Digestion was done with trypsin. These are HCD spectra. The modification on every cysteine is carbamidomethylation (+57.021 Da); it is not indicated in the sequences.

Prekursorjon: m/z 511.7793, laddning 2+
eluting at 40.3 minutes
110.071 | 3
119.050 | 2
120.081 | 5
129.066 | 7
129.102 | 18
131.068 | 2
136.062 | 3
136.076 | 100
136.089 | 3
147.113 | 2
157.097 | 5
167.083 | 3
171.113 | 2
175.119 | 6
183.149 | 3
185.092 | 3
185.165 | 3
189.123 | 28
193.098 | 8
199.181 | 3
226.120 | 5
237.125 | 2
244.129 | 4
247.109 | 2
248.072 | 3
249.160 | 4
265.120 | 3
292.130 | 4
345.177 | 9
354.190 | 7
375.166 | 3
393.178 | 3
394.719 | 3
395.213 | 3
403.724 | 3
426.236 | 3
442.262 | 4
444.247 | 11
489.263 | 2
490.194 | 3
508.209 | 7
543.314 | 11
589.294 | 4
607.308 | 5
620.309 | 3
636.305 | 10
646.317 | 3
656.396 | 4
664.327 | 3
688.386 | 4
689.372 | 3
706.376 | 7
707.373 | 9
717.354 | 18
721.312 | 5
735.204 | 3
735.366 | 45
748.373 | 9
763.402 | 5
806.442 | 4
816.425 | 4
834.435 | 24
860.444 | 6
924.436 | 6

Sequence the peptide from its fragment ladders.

Precursor: m/z 511.7793; charge: 2+; neutral mass: 1021.544 Da.

b-ion ladder, read starting at the N-terminus, from a single proton (1.007):
b ion 129.066: +128.059 = possibly Q, or A + G
b ion 292.130: +163.064 = Y
b ion 393.178: +101.048 = T
b ion 508.209: +115.031 = D
b ion 636.305: +128.096 = K
b ion 735.366: +99.061 = V
b ion 834.435: +99.069 = V
From the final b ion to the full peptide (MH+, water subtracted): 170.11 = possibly A + V, or G + L/I

The steps fix (128.059 Da)YTDKVV(170.11 Da), where a mass stands for residues that they leave open.

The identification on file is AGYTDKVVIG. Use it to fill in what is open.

128.059 = AG (calculated 128.059)
170.11 = IG (calculated 170.106)
Peptide mass: 1021.544 Da (calculated).

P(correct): 99%
Labelled peaks:
136.076 → Imm-Y
735.366 → b7
189.123 → y2
834.435 → b8
717.354 → b7-H2O
444.247 → int(TDKV)
636.305 → b6
345.177 → int(TDK)
707.373 → a7
508.209 → b5
129.066 → b2
244.129 → int(DK)
816.425 → b8-H2O
806.442 → a8
292.130 → b3
265.120 → int(YT)
393.178 → b4
490.194 → b5-H2O
375.166 → b4-H2O
171.113 → y2-H2O
237.125 → int(YT-CO)
247.109 → int(YT-H2O)